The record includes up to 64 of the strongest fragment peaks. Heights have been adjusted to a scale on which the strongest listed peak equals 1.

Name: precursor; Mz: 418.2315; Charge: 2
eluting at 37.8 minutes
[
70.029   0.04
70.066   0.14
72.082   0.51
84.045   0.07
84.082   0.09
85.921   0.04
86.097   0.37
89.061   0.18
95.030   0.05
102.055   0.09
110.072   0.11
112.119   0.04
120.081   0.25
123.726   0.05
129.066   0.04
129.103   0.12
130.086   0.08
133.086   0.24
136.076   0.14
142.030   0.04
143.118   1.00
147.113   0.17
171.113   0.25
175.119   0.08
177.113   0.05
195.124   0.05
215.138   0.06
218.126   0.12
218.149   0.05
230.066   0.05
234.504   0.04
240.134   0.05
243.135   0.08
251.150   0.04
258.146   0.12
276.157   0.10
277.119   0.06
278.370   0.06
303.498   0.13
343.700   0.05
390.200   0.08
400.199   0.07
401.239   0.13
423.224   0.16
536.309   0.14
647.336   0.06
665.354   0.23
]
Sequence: AVELFEK
Estimated probability: 99%
Alternatives: none found
Modifications: none; Theoretical neutral mass: 834.4487 Da; Precursor error: -0.3 ppm; Explained intensity: 65%; Bonds covered: 5 of 6; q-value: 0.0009; Protein's organism: Drosophila melanogaster; Observed mass: 834.448 Da
Ions assigned: a_2 (143.118), imm. V (72.082), imm. L/I (86.097), b_2 (171.113), imm. F (120.081), y_5 (665.354), y_1 (147.113), y_3 (423.224), y_4 (536.309), y_1-H2O (129.103), y_2-H2O (258.146), y_2 (276.157), imm. K-NH3 (84.082), imm. E (102.055), internal EL (243.135), y_1-NH3 (130.086), imm. E-H2O (84.045), y_5-H2O (647.336), internal FE (277.119), internal EL-CO (215.138)

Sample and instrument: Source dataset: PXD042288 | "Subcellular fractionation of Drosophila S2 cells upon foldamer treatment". The analysed material came from Drosophila melanogaster. Experimental condition: material: cultured cells; medium: Schneider's Drosophila medium; time: 48 h. The digestion used trypsin. The spectra come from Q Exactive HF, and fragmentation was by HCD.